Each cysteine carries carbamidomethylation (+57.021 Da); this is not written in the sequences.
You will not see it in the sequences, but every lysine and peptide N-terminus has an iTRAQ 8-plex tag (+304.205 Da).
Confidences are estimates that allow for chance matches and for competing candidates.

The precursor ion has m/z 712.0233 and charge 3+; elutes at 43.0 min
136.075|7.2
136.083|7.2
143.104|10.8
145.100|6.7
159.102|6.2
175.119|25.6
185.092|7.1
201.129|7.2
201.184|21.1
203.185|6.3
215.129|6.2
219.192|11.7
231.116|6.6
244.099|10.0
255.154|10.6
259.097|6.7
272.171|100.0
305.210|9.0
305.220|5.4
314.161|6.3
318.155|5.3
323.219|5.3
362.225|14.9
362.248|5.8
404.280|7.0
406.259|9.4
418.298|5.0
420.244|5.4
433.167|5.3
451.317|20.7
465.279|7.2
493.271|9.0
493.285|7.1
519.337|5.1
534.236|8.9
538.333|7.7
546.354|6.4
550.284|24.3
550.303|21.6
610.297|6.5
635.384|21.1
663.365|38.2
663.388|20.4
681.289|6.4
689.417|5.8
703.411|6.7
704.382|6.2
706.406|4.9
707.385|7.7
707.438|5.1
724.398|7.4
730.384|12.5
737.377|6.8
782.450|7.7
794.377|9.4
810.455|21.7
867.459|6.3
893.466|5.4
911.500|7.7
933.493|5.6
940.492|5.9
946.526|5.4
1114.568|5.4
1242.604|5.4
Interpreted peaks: 175.119 y1 +R; 272.171 y2 +P; 534.236 y4 +M(+15.99)D; 681.289 y5 +F; 794.377 y6 +L; 893.466 y7 +V; 493.271 b2 +GM; 550.303 b3 +G; 663.388 b4 +L; 810.455 b5 +F; 911.500 b6 +T; 465.279 a2; 635.384 a4
Candidates, best first: {"GMGLFTSDQVLFM(+15.99)DPR": "very strong, 99%"}
Modified residues: oxidation on M13 | Error: -2.8 ppm | Cleavages seen: 11 of 15

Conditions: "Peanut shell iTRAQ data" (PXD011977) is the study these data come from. organism=Arachis hypogaea. Sample details: run type: fraction series; material: shell; extract: high-pH reversed-phase peptide fraction; itraq channels: mixed treatment conditions. The protease used was trypsin. The experiment used TripleTOF 5600 as its mass spectrometer.